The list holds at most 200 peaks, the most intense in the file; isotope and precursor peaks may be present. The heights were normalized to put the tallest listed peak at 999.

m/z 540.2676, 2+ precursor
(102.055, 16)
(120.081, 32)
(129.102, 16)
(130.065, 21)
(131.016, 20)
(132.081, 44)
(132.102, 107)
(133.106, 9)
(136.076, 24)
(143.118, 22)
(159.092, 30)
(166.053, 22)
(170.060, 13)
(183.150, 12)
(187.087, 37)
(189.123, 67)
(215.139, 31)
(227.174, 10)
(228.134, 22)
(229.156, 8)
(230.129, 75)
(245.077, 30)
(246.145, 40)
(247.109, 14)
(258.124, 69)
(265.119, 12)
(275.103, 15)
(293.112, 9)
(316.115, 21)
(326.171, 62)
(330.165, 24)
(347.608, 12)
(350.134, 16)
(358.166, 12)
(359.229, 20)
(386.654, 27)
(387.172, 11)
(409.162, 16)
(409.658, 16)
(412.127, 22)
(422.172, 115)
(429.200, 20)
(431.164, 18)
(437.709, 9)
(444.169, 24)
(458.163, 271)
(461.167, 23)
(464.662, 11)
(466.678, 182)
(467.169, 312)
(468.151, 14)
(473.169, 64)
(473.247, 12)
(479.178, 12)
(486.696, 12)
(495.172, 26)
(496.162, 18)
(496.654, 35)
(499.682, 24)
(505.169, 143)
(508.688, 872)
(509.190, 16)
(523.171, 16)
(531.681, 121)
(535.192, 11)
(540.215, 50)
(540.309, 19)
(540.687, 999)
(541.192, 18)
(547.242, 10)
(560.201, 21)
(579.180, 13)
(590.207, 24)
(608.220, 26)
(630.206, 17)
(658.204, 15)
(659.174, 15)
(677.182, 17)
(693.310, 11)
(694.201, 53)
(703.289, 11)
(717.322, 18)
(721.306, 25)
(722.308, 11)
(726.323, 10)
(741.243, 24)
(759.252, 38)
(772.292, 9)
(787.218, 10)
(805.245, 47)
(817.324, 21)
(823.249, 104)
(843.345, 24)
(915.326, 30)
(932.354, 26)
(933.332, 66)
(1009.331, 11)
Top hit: EYADEILGGL, 90%
Calculated monoisotopic mass: 1078.5183 Da
Matched intensity: 9%
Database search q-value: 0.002
Protein match: ATPase (SAMN02745219_02880, A0A1M6KGH9)
Position in protein: 117-126
Termini: one end was not made by the enzyme
Fragment assignments:
102.055,a1
132.102,y1
133.106,y1 M+1
136.076,immonium Y
189.123,y2
228.134,y3-H2O
246.145,y3
265.119,a2
275.103,b2-H2O
293.112,b2
359.229,y4
461.167,b4-H2O
479.178,b4
590.207,b5-H2O
608.220,b5
693.310,a6
703.289,b6-H2O
721.306,b6
722.308,b6 M+1

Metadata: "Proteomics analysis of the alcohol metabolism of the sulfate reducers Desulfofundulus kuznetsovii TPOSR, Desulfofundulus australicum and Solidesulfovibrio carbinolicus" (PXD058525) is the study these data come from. Label-free proteomics of sulfate-reducing bacteria grown on different alcohols as electron donors, with lactate as a non-alcohol control, to identify the alcohol dehydrogenases and aldehyde oxidoreductases used. Desulfofundulus kuznetsovii TPOSR was grown on methanol, ethanol, propanediols, butanol, pentanol and heptanol, with and without cobalt and vitamin B12. Desulfofundulus australicum and Solidesulfovibrio carbinolicus were grown on methanol, ethanol and lactate, in biological triplicates. Recorded for this sample: organism: Desulfofundulus kuznetsovii; strain: TPOSR; material: cells; genotype: wild type; treatment: electron donor: butanol; dose: 5 mM; medium: sulfate basal medium with cobalt and vitamin B12; time: mid-exponential phase; setting: 55 °C. The protein sample was treated with trypsin for digestion. Acquisition: HCD on Orbitrap Exploris 480.